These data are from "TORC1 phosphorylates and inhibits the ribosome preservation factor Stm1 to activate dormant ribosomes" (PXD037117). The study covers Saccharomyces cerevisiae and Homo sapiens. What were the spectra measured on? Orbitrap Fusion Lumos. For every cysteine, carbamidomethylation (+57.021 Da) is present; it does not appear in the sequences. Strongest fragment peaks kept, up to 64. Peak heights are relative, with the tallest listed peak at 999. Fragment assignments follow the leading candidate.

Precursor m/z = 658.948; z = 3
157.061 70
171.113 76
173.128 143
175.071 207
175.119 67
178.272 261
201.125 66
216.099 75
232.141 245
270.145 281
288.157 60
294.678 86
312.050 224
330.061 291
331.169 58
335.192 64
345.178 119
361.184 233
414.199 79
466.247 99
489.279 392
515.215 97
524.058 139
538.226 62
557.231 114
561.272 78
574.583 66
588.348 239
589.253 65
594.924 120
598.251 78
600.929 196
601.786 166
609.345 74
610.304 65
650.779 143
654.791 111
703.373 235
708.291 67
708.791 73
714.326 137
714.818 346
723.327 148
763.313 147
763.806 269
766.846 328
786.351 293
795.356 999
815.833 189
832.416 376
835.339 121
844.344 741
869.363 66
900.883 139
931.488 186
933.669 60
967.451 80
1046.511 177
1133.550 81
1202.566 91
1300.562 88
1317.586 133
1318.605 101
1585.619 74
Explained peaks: b2-18 at 157.061 | IG internal at 171.113 | SI-28 internal at 173.128 | b2 at 175.071 | y1 at 175.119 | SI internal at 201.125 | SQ internal at 216.099 | y2 at 232.141 | b3-18 at 270.145 | b3 at 288.157 | y5^2 at 294.678 | b4 at 345.178 | y3 at 361.184 | b5-18 at 414.199 | y8^2 at 466.247 | y4 at 489.279 | y5 at 588.348 | y16^3 at 600.929 | y11-98^2 at 601.786 | y11^2 at 650.779 | y6 at 703.373 | y12^2 at 708.291 | y12^2+i at 708.791 | y13-98^2 at 723.327 | y13-18^2 at 763.313 | y13-17^2 at 763.806 | y14-98^2 at 766.846 | y15-98^2 at 795.356 | y14^2 at 815.833 | y7 at 832.416 | y15-18^2 at 835.339 | y15^2 at 844.344 | y8 at 931.488 | y9 at 1046.511 | y10 at 1133.550 | y11-98 at 1202.566 | y11 at 1300.562 | y12-98 at 1317.586 | y12-98+i at 1318.605
Candidates, best first:
1. SSIGSQDS[+79.9663]SDVEDVKEGR, probability 80%
2. SSIGSQDSS[+79.9663]DVEDVKEGR, probability 15%